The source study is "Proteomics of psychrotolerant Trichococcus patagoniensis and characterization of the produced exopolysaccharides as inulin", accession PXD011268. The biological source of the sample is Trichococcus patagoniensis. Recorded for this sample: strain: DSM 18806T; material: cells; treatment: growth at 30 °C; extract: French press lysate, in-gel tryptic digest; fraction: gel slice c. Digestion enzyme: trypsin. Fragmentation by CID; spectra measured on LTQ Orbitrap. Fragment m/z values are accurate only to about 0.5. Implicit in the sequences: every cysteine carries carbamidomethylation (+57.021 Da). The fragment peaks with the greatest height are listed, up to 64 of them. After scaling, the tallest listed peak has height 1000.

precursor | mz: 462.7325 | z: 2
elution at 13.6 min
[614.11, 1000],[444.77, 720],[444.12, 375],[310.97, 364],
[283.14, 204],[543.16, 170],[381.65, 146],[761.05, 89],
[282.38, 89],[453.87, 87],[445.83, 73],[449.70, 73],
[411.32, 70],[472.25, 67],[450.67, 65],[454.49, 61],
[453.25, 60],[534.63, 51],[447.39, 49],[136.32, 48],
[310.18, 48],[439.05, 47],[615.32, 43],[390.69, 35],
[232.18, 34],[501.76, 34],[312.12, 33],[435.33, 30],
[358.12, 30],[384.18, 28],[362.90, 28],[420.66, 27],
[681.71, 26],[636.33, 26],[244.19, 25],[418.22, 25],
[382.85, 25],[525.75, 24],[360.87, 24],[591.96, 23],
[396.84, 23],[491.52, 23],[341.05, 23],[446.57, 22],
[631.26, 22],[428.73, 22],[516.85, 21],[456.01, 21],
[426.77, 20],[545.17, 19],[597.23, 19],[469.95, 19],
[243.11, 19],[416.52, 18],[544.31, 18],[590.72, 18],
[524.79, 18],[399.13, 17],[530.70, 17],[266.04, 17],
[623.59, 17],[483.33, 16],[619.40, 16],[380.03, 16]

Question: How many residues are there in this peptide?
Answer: 8 amino acid residues.

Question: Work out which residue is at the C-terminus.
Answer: Lysine (K)

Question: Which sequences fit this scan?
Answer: YFAANNPK (prob. 99%)

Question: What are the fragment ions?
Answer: 244.19 [y2] | 358.12 [y3] | 472.25 [y4] | 543.16 [y5] | 614.11 [y6] | 381.65 [y7^2] | 310.97 [b2] | 341.05 [y3-NH3] | 283.14 [a2] | 761.05 [y7 or b7-NH3] | 453.87 [precursor-H2O^2] | 544.31 [y5 iso1]

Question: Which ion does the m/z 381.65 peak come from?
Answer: What appears at m/z 381.65 is y7^2, namely the last 7 residues (FAANNPK), charge 2+.

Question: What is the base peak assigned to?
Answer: The signal at m/z 614.11 is annotated y6: the last 6 residues (AANNPK), charge 1+.